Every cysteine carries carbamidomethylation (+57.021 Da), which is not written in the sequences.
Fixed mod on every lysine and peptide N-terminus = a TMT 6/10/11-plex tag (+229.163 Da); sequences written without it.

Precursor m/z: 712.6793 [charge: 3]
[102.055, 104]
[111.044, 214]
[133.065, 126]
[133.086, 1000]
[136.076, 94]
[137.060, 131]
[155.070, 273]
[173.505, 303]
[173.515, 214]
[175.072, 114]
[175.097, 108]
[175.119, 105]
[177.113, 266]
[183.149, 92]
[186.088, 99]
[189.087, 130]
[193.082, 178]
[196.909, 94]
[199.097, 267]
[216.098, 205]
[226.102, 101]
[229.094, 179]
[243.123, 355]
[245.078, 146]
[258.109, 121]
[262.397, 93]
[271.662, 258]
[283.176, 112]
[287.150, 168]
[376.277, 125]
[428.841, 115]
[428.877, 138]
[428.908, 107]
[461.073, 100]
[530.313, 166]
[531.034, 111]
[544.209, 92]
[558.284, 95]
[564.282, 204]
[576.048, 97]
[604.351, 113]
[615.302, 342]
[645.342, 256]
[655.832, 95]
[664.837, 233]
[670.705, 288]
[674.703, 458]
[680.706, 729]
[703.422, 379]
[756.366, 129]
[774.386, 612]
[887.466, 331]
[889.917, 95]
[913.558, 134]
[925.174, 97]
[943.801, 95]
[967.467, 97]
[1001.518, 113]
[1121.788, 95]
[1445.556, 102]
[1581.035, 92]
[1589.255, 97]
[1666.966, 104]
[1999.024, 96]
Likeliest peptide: NSVDELNNNVEAVSQTSS
Certainty: 0.90
PTMs: only the fixed ones
Molecular formula: C83[13C]4H143N24[15N]O37
Monoisotopic mass: 2135.0181 Da
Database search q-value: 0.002
Measured neutral mass: 2135.016 Da
Residues whose order the peaks leave open: N1-V3, N8-T16
Fragment ions: 102.055 [imm E], 175.072 [y_2-18], 193.082 [y_2], 530.313 [b_3], 645.342 [b_4], 756.366 [b_5-18], 774.386 [b_5], 887.466 [b_6], 1001.518 [b_7]

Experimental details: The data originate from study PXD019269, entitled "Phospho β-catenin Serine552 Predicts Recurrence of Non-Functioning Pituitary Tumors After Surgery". Taxon: Homo sapiens. Recorded for this sample: material: pituitary tumour tissue; clinical group: non-functioning pituitary tumour; extract: TiO2 phosphopeptide enrichment; tmt channels: non-invasive/non-recurrent (126), invasive (127, 129), recurrent (130); fraction: bRPLC fraction 6. Peptides were generated by digestion with trypsin. MS2 spectra: HCD, acquired on LTQ Orbitrap.